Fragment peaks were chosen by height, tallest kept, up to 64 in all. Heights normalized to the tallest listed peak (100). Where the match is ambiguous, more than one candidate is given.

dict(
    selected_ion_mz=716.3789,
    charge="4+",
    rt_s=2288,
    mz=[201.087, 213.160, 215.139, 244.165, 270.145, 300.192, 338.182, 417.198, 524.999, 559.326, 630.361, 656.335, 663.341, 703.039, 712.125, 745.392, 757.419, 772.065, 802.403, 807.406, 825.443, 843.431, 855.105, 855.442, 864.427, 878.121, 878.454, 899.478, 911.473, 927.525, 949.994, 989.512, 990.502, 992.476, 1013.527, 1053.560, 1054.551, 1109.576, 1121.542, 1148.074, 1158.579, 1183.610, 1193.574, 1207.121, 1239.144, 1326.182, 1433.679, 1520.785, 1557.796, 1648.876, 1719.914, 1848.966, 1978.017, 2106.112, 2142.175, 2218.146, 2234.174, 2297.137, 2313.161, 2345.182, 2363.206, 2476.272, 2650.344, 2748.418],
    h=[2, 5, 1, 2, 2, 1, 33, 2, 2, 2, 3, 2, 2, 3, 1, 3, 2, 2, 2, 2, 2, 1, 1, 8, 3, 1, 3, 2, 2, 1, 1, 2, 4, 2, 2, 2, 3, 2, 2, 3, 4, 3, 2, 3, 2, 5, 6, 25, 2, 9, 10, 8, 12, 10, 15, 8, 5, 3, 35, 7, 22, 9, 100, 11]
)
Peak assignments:
- y23, 2650.344
- y2, 338.182
- y13, 1520.785
- y20, 2363.206
- y17, 1978.017
- y15, 1719.914
- y18, 2106.112
- y21, 2476.272
- y14, 1648.876
- y16, 1848.966
- y20-H2O, 2345.182
- y19, 2234.174
- b2, 213.160
- y19+++, 745.392
- b7, 757.419
- SSIE internal, 417.198
- b12-NH3++, 663.341
- EA internal, 201.087
- y17++, 989.512
- y18++, 1053.560
- y22+++, 855.105
- b3, 300.192
- p-NH3++++, 712.125
Interpretation: IVSSIEQKEEAKGNESQVALIRDYR (99%)
PTMs: none
Chemical formula: C122H204N36O43
Precursor mass error: -0.6 ppm
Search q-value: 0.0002
Source protein: 14-3-3 protein homolog (BMH1, O42766)
Protein's organism: Candida albicans
Stretches of unproven order: I1-V2, G13-D23, Y24-R25

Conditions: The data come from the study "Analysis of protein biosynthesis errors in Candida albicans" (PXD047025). Taxon: Candida albicans. Sample details: strain: T0; genotype: wild type; material: cells; medium: YPD; time: exponential phase (OD 1.0-1.5). Protein digestion was performed with trypsin. The experiment used Q Exactive as its mass spectrometer.